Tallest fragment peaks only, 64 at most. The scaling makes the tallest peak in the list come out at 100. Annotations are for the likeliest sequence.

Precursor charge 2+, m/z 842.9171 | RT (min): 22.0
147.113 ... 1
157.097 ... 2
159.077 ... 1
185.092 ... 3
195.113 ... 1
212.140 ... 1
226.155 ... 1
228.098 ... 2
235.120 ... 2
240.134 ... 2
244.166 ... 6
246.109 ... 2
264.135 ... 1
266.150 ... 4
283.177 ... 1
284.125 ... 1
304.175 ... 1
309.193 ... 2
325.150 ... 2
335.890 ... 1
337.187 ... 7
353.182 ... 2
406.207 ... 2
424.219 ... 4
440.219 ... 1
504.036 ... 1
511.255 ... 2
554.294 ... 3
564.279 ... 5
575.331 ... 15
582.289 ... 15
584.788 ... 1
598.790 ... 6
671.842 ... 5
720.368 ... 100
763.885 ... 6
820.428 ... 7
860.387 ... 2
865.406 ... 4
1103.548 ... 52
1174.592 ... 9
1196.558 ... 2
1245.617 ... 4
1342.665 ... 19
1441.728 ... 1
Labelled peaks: 147.11 is y1 +K | 244.17 is y2 +P | 575.33 is y5 +PPH | 820.43 is y8 +SSA | 1103.55 is y11 +PAD | 1174.59 is y12 +A | 1245.62 is y13 +A | 1342.67 is y14 +P | 671.84 is y14(2+) | 720.37 is y15(2+) +P | 763.89 is y16(2+) +S | 159.08 is b2 +SA | 246.11 is b3 +S | 440.22 is b5 +PP | 511.26 is b6 +A | 582.29 is b7 +A | 865.41 is b10 +PAD | 226.16 is y2-H2O | 228.10 is b3-H2O | 325.15 is b4-H2O | 564.28 is b7-H2O | 554.29 is a7 | 157.10 is internal SP-CO | 185.09 is internal SP | 195.11 is internal PP | 235.12 is internal PH | 240.13 is internal PAA | 266.15 is internal PPA | 284.13 is internal PAD | 337.19 is internal PPAA | 353.18 is internal ASPP
Best hit: SASPPAAPADSSAPPHPK (99%)
PTMs: none
Chemical formula: C73H113N21O25
Theoretical neutral mass: 1683.8216 Da
Mass error: -1.2 ppm
Share of listed intensity explained: 91%
Bond coverage: 10 of 17
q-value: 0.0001
Neutral mass: 1683.820 Da

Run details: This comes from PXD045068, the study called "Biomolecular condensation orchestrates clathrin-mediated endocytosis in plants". In terms of species, the sample is from Arabidopsis thaliana. Sample details: strain: PSB-D; material: cell suspension culture. Digested with trypsin. Measurements were performed with Q Exactive as the instrument.